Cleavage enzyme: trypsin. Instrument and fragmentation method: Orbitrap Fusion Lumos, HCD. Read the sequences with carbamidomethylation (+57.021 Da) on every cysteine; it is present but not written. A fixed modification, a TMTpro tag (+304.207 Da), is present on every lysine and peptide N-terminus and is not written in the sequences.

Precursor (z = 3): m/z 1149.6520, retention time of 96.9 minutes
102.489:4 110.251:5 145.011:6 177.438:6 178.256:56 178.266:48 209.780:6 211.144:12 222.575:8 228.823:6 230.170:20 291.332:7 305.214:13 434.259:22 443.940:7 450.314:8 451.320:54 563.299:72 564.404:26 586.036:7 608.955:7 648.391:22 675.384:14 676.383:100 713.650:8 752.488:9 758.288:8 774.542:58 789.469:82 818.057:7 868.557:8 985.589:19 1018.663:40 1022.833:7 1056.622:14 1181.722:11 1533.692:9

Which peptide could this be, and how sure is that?
1) EEIIPVAPEYDKSGEYPFPLIK 99%

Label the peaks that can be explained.
676.383 b3 | 789.469 b4 | 563.299 b2 | 774.542 y4 | 451.320 y1 | 1018.663 y6 | 564.404 y2 | 434.259 b1 | 648.391 a3 | 985.589 b6 | 1056.622 b7 | 305.214 tag ion | 211.144 internal IP | 1181.722 y7

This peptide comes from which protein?
Medium-chain specific acyl-CoA dehydrogenase, mitochondrial (Acadm, P45952), residues 58 to 79.